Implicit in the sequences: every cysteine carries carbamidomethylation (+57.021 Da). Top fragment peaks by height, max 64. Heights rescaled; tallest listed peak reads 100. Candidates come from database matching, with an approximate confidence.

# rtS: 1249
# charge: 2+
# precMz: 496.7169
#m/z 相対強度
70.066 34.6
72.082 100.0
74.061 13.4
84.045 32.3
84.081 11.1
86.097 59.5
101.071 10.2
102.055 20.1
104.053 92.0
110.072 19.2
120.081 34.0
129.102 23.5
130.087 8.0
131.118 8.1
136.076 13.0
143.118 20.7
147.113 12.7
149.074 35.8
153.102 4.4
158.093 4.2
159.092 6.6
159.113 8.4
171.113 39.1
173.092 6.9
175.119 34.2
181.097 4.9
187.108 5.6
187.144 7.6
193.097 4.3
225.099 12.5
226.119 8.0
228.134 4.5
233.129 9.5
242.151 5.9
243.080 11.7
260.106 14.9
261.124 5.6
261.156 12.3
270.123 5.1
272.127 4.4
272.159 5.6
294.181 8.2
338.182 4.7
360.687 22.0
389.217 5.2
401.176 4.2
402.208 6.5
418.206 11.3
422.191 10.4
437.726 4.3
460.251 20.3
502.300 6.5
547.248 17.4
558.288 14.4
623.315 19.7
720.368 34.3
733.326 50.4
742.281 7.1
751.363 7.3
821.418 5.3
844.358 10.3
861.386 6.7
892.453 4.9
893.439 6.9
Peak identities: {"175.119": "y1 +R", "418.206": "y3 +NE", "547.248": "y4 +E", "733.326": "y5 +W", "861.386": "y6 +Q", "260.106": "b2 +MQ", "158.093": "y1-NH3", "401.176": "y3-NH3", "844.358": "y6-NH3", "422.191": "y6-H2O++", "243.080": "b2-NH3", "84.045": "imm(E-H2O)", "101.071": "imm(Q)", "102.055": "imm(E)", "104.053": "imm(M)", "159.092": "imm(W)"}
Leading candidate: MQWENER
Confidence: high, 99%
Modified residues: none | Elemental formula: C41H61N13O14S | Share of listed intensity explained: 32% | Order not fixed by the main ion series: N5-E6

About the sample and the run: Proteolytic enzyme: trypsin. Fragmentation | HCD.